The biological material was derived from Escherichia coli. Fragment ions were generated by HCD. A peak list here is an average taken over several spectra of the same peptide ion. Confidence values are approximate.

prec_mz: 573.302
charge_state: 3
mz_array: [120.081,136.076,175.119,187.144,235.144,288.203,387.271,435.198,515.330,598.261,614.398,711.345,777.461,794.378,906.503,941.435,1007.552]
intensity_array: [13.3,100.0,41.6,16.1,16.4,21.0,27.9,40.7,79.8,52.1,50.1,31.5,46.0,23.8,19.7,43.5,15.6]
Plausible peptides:
* RYDYLTEYVQVLR (prob. 99%)
Modified residues: none | Theoretical neutral mass: 1716.8835 Da | Protein's organism: Escherichia coli
Explained peaks: 136.076: immonium Y | 175.119: y1 | 288.203: y2 | 387.271: y3 | 435.198: b3 | 515.330: y4 | 598.261: b4 | 614.398: y5 | 711.345: b5 | 777.461: y6 | 794.378: b6-H2O | 906.503: y7 | 941.435: b7 | 1007.552: y8